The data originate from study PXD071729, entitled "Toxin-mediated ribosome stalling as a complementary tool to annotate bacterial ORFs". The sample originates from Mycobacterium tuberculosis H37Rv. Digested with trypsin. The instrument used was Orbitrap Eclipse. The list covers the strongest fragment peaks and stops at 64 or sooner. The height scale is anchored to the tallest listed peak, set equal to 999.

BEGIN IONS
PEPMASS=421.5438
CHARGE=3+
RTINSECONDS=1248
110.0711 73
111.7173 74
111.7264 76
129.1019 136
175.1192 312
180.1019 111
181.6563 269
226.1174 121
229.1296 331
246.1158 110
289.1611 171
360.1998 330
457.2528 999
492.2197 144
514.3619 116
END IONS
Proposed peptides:
* M[Oxidation]KDTVSQPAGGR: 0.90
Chemical formula: C50H87N17O19S
Error: +0.9 ppm
Explained intensity: 67%
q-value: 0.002
Protein: UDP-N-acetylglucosamine--N-acetylmuramyl-(pentapeptide) pyrophosphoryl-undecaprenol N-acetylglucosamine transferase (murG, P9WJK9)
Location: 1-12
Protein's organism: Mycobacterium tuberculosis
Observed mass: 1261.610 Da
Stretches of unproven order: M1-Q7
Labelled peaks: y1 = 175.1192 | int QP = 226.1174 | y5²⁺ = 229.1296 | y3 = 289.1611 | y4 = 360.1998 | y5 = 457.2528